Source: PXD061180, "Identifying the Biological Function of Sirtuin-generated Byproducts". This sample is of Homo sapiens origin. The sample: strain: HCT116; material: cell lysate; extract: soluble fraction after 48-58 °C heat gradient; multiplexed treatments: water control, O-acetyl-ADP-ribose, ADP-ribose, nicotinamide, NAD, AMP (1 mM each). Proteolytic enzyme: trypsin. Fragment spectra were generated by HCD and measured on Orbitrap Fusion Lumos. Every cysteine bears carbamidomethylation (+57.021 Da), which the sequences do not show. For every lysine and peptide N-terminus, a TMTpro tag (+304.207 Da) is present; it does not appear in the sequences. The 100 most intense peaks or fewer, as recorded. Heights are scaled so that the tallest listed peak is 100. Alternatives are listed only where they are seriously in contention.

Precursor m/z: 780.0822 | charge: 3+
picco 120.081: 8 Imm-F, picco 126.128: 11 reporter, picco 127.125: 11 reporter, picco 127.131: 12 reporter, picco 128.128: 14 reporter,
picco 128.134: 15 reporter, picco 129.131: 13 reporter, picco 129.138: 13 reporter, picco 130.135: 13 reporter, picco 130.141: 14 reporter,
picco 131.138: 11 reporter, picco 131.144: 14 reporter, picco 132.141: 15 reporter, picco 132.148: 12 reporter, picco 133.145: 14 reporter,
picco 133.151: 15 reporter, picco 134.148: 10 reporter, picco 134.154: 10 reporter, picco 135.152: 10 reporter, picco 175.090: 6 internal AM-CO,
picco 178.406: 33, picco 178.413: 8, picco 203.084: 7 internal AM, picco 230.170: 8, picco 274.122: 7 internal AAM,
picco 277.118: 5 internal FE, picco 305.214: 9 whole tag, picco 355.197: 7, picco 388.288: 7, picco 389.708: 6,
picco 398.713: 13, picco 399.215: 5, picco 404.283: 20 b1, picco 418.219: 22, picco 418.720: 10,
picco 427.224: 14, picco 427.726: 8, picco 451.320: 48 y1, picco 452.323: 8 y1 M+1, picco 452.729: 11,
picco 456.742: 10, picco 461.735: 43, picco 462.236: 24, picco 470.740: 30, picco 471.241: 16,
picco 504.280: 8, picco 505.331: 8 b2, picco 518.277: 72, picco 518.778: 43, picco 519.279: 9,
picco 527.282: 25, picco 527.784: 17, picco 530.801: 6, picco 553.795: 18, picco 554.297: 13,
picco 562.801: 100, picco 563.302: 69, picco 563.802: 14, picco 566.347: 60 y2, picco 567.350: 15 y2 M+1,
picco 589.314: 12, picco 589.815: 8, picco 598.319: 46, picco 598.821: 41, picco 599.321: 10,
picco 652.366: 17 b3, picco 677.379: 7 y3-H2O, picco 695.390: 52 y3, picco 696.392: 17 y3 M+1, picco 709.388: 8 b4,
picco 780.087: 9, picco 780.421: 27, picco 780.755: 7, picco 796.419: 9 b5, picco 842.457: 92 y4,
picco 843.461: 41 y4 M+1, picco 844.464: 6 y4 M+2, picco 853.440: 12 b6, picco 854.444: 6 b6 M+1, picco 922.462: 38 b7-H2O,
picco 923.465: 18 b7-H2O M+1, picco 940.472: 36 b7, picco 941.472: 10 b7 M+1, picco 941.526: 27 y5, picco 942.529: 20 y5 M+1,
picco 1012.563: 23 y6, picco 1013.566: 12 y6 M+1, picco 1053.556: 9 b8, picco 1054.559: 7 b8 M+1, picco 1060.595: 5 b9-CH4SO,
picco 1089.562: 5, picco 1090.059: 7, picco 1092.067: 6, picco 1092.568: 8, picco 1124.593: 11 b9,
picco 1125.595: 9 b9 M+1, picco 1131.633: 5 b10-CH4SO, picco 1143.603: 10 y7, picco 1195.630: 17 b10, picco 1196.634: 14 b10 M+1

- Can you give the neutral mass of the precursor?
  (m/z − 1.00728) × 3 = 2337.225 Da.

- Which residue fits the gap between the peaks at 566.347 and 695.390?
  For a gap of 129.043, the match is glutamate (E), with residue mass 129.043.

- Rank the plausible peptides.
  VTM(+15.99)GSGSLAAMAVFEDK
Confidence: 0.99

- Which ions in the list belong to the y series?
  y1, y2, y3, y4, y5, y6 and y7.

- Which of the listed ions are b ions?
  b1, b2, b3, b4, b5, b6, b7, b8, b9 and b10.

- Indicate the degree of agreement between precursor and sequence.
  Compared with the calculated m/z (780.0808), the error amounts to +1.8 ppm.